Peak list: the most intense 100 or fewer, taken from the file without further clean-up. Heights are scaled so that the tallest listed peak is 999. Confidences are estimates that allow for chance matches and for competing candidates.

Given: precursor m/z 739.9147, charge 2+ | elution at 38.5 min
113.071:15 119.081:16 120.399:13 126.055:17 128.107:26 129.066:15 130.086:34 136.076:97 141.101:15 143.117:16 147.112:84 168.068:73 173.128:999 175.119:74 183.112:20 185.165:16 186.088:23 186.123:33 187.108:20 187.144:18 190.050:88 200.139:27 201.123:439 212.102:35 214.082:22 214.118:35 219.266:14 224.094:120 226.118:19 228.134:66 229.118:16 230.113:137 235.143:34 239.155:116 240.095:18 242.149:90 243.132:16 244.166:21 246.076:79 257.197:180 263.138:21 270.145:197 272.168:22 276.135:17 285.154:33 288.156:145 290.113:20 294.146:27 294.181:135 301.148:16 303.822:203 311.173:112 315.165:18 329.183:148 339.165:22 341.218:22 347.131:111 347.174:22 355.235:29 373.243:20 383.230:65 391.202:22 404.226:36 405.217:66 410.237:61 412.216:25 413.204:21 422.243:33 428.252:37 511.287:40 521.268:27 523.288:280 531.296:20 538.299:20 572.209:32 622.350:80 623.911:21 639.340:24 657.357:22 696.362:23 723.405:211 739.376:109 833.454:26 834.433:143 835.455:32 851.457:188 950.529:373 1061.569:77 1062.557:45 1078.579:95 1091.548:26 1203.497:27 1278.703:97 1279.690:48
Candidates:
  TVSLQVQTVTQFK, 99%
Formula: C66H111N17O21; Calculated mass: 1477.8140 Da; Precursor mass error: +0.5 ppm; Bonds covered: 11 of 12; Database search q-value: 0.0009; Protein: N-acetylated alpha-linked acidic dipeptidase-like 2 (Naaladl2, A0A0N4SUJ3); Position in protein: 415-427; Order not fixed by the main ion series: T1-V2
Identified fragments: a2 173.128 | b2 201.123 | y8 950.529 | y4 523.288 | y6 723.405 | b3-H2O 270.145 | y7 851.457 | internal SLQ 329.183 | b3 288.156 | y7-NH3 834.433 | internal QT 230.113 | y2 294.181 | internal SLQ-H2O 311.173 | y11 1278.703 | y9 1078.579 | internal LQ 242.149 | y1 147.112 | y5 622.350 | y9-NH3 1061.569 | internal QV 228.134 | y3-NH3 405.217 | b4-H2O 383.230 | b5-H2O 511.287 | internal VSLQ 428.252 | y3-H2O 404.226 | internal QT-H2O 212.102 | y1-NH3 130.086 | y3 422.243 | internal QV-CO 200.139 | y7-H2O 833.454 | internal LQV 341.218 | internal VS 187.108 | b2-H2O 183.112 | internal QF 276.135

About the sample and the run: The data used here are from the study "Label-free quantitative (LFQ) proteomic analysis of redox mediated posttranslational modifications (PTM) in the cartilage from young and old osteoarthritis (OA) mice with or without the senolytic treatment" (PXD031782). The analysed material came from Mus musculus. Conditions of this sample: strain: C57BL/6; material: knee joint cartilage; health: osteoarthritis (anterior cruciate ligament transection). Digestion was done with trypsin. These spectra were measured on Q Exactive HF.